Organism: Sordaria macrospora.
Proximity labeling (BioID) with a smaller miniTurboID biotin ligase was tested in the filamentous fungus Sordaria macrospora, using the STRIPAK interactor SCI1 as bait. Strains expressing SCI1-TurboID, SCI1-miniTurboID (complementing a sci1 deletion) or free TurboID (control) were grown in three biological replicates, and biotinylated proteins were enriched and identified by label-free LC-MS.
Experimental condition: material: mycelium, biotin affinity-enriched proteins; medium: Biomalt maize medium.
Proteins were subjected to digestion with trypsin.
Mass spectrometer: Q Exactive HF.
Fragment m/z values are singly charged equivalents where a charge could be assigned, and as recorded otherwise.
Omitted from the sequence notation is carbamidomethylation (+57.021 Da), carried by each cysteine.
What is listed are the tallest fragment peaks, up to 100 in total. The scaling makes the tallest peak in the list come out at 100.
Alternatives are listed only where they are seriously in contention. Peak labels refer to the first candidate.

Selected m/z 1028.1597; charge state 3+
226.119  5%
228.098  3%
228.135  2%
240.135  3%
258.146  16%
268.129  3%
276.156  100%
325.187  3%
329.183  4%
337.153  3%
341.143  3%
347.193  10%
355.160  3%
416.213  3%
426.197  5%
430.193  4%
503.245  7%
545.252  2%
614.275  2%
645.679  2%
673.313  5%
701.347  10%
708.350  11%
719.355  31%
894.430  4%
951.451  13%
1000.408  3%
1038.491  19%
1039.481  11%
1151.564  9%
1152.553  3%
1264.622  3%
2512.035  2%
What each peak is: 276.156 is y2, 347.193 is y3, 719.355 is y7, 258.146 is b2, 430.193 is b4, 673.313 is b6, 329.183 is y3-H2O, 416.213 is y4-H2O, 503.245 is y5-H2O, 701.347 is y7-H2O, 240.135 is b2-H2O, 226.119 is internal PQ, 228.135 is internal QV, 325.187 is internal PQV
Sequence: KEGDDKPQVFENIVSESTSTTAPTSSAT[+27.9949]K
Assignment confidence: 30%
Lower-ranked matches: something else (70%)
Measured neutral mass: 3081.457 Da